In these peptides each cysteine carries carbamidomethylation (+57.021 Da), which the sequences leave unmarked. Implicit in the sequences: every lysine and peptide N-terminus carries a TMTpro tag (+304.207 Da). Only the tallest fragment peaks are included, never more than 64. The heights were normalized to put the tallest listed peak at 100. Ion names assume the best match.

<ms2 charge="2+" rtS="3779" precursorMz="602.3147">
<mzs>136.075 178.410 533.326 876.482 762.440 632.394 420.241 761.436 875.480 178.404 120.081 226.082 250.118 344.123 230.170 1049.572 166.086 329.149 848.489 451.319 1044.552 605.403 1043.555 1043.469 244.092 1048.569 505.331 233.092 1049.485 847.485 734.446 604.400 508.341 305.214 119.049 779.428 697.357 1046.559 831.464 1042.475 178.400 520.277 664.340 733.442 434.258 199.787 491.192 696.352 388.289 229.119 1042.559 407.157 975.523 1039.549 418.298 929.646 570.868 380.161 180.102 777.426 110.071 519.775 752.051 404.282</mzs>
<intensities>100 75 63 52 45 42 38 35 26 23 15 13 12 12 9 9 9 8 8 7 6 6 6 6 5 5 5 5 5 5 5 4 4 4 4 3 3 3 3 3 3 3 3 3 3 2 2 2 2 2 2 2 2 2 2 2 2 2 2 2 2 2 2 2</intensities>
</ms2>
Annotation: imm. F at 120.081 | imm. Y at 136.075 | y(1) at 166.086 | internal EN-18 at 226.082 | internal VE at 229.119 | internal EN at 244.092 | cleaved tag at 305.214 | y(2) at 329.149 | internal ENY at 407.157 | b(1) at 420.241 | a(2) at 505.331 | b(2) at 533.326 | a(3) at 604.400 | b(3) at 632.394 | a(4) at 733.442 | b(4) at 761.436 | a(5) at 847.485 | b(5) at 875.480
Candidates, best first:
1. DIVENYF, probability 98%
PTMs: only the fixed ones | Molecular formula: C50[13C]7H83N9[15N]2O17 | Theoretical neutral mass: 1202.6144 Da | Matched intensity: 51% | Cleavages seen: 6 of 6 | Taxon: Homo sapiens | Measured neutral mass: 1202.615 Da | Termini: one end was not made by the enzyme

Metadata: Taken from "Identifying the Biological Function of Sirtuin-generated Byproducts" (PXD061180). The sample was prepared from Homo sapiens. Conditions of this sample: strain: HCT116; material: cell lysate; extract: soluble fraction after 48-58 °C heat gradient; multiplexed treatments: water control, O-acetyl-ADP-ribose, ADP-ribose, nicotinamide, NAD, AMP (1 mM each). The digesting enzyme was trypsin. Instrument: Orbitrap Fusion Lumos (fragmentation by HCD).